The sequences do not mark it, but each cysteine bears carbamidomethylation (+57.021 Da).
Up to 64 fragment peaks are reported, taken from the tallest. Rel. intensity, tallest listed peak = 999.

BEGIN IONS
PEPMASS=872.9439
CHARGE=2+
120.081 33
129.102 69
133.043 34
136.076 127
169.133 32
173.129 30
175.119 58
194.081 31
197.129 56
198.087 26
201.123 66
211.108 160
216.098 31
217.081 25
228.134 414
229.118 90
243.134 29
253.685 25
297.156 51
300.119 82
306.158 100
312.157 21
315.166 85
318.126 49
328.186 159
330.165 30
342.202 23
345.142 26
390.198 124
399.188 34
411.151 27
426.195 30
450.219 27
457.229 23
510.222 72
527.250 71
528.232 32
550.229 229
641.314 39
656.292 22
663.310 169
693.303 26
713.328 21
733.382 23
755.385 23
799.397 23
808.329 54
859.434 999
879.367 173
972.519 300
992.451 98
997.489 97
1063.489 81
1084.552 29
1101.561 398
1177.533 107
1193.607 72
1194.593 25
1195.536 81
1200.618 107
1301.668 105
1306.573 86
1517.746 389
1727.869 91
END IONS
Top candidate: VQSETVELPVLCGGEK, probability 99%
Elemental formula: C74H125N19O27S | Precursor mass error: +1.1 ppm | Share of listed intensity explained: 68% | Cleavages seen: 10 of 15 | Protein's organism: Nematostella vectensis | Precursor neutral mass: 1743.873 Da
Peak annotations: 859.434 -> y8 | 228.134 -> b2 | 1101.561 -> y10 | 1517.746 -> y14 | 972.519 -> y9 | 550.229 -> y5 | 663.310 -> y6 | 211.108 -> b2-NH3 | 390.198 -> y4 | 1200.618 -> y11 | 1301.668 -> y12 | 229.118 -> internal VE | 315.166 -> b3 | 527.250 -> b5-H2O | 129.102 -> y1-H2O | 201.123 -> internal TV | 197.129 -> internal PV | 297.156 -> b3-H2O | 133.043 -> immonium C(cam) | 528.232 -> b5-NH3 | 169.133 -> internal PV-CO | 216.098 -> internal QS | 330.165 -> internal ETV | 173.129 -> internal TV-CO | 426.195 -> b4-H2O | 243.134 -> internal EL | 198.087 -> internal QS-H2O | 345.142 -> internal QSE | 217.081 -> internal SE | 342.202 -> internal VEL | 312.157 -> internal ETV-H2O

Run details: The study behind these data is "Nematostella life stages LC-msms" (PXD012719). The origin of the sample is Nematostella vectensis. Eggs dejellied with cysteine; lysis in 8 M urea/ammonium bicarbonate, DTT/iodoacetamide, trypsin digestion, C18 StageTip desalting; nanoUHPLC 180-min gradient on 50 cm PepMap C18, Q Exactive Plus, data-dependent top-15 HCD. The peptides come from proteins digested with trypsin. Fragment peaks have been charge-reduced to 1+ wherever their charge could be determined.